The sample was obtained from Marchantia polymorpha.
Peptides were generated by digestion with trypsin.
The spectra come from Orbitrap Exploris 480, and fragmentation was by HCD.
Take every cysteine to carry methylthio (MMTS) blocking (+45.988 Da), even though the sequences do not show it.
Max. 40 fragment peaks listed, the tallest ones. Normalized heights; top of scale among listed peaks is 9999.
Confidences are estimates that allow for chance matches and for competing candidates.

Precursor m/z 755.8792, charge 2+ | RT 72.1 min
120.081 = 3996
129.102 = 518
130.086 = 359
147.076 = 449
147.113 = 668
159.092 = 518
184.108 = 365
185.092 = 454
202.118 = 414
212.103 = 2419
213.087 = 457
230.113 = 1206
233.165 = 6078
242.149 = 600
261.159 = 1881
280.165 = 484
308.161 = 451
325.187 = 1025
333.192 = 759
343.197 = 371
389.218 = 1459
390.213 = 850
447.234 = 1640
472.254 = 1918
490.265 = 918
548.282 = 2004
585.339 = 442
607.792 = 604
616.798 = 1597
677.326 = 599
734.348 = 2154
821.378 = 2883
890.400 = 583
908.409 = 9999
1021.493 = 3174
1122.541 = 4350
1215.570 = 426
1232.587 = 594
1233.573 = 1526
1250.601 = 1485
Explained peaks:
120.081,immonium F
129.102,y1-H2O
130.086,y1-NH3
147.113,y1
159.092,immonium W
202.118,int. QT-CO
212.103,int. QT-H2O
230.113,int. QT
233.165,a2
242.149,int. IQ
261.159,b2
325.187,int. IQT-H2O
333.192,y2
343.197,int. IQT
389.218,b3
390.213,y3
447.234,y4
472.254,b4-H2O
490.265,b4
548.282,y5
585.339,b5-H2O
616.798,y12-H2O++
677.326,y6
734.348,y7
821.378,y8
890.400,y9-H2O
908.409,y9
1021.493,y10
1122.541,y11
1232.587,y12-H2O
1233.573,y12-NH3
1250.601,y12
Assignment: FIQTISSGETGGWK (0.99)
PTMs: none
Elemental formula: C68H103N17O22
Theoretical neutral mass: 1509.7464 Da
Precursor error: -1.7 ppm
Intensity explained: 94%
Backbone bonds with an ion: 12 of 13
Precursor neutral mass: 1509.744 Da